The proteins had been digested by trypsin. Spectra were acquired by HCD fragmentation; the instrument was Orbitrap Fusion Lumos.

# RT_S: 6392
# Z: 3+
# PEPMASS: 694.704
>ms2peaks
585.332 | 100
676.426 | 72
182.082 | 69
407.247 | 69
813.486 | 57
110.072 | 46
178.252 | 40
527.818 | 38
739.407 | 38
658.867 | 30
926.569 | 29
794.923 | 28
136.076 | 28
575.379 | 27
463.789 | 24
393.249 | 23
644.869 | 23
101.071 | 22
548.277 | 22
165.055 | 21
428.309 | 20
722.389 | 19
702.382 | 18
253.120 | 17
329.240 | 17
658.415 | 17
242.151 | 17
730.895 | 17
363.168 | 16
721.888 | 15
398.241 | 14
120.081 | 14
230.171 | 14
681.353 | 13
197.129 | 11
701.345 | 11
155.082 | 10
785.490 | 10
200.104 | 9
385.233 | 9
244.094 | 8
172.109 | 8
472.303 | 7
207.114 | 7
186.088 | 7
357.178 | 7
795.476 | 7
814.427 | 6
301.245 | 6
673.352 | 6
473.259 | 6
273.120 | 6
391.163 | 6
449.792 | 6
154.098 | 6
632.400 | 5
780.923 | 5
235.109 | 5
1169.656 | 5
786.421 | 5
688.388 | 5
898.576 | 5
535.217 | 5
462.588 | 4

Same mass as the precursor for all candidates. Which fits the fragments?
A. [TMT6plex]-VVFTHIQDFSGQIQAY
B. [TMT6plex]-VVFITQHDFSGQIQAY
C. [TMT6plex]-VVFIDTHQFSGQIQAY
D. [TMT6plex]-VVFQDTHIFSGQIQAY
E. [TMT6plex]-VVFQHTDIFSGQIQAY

Which one? A, [TMT6plex]-VVFTHIQDFSGQIQAY.

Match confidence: confident
Peak annotations:
  182.082 y1
  253.120 y2
  329.240 b1
  428.309 b2
  575.379 b3
  676.426 b4
  813.486 b5
  407.247 b5^2+
  926.569 b6
  463.789 b6^2+
  527.818 b7^2+
  1169.656 b8
  585.332 b8^2+
  658.867 b9^2+
  702.382 b10^2+
  730.895 b11^2+
  794.923 b12^2+
  235.109 y2-H2O
  363.168 y3-H2O
  658.415 b4-H2O
  795.476 b5-H2O
  398.241 b5-H2O^2+
  721.888 b11-H2O^2+
  301.245 a1
  785.490 a5
  898.576 a6
  172.109 internal QA-CO
  186.088 internal GQ
  200.104 internal QA
  242.151 internal IQ
  244.094 internal QD
  273.120 internal SGQ
  357.178 internal IQD
  391.163 internal QDF
  101.071 immonium Q
  110.072 immonium H
  120.081 immonium F
  136.076 immonium Y
  230.171 cleaved tag
  722.389 b11-H2O^2+ 13C